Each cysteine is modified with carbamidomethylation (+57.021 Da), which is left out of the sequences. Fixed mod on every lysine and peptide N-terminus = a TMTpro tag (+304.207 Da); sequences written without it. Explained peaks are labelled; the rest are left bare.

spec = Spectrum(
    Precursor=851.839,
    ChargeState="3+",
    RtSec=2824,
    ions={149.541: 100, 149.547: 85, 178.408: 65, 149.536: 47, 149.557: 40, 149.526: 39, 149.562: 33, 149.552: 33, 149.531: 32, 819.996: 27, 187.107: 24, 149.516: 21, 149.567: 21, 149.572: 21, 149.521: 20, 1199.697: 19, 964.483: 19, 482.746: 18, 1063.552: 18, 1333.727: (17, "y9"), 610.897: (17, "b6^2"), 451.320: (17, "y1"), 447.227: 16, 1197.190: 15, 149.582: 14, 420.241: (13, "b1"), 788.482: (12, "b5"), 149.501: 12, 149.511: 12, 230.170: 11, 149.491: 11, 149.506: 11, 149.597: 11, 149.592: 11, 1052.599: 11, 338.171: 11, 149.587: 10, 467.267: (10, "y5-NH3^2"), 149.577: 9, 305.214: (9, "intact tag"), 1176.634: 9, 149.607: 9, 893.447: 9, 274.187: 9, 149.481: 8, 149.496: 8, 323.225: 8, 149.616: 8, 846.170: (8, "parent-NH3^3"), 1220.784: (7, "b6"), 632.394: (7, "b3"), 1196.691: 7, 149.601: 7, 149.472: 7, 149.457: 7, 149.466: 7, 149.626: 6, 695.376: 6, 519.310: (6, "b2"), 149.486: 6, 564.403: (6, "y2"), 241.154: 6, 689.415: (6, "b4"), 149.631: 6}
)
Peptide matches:
1) DVLGVKPNATQEELK 0.90
Chemical formula: C95[13C]21H196N22[15N]6O34 | Monoisotopic mass: 2552.4995 Da | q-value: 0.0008 | Protein match: DnaJ homolog subfamily A member 1 (DNAJA1, P31689) | Residues: 9-23 | Measured neutral mass: 2552.495 Da | Termini: one end was not made by the enzyme

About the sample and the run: The sample was obtained from Homo sapiens. Experimental condition: strain: HCT116; material: cell lysate; extract: soluble fraction after 48-58 °C heat gradient; multiplexed treatments: water control, O-acetyl-ADP-ribose, ADP-ribose, nicotinamide, NAD, AMP (1 mM each). The protein sample was treated with trypsin for digestion. Spectra from Orbitrap Fusion Lumos, fragmentation method HCD.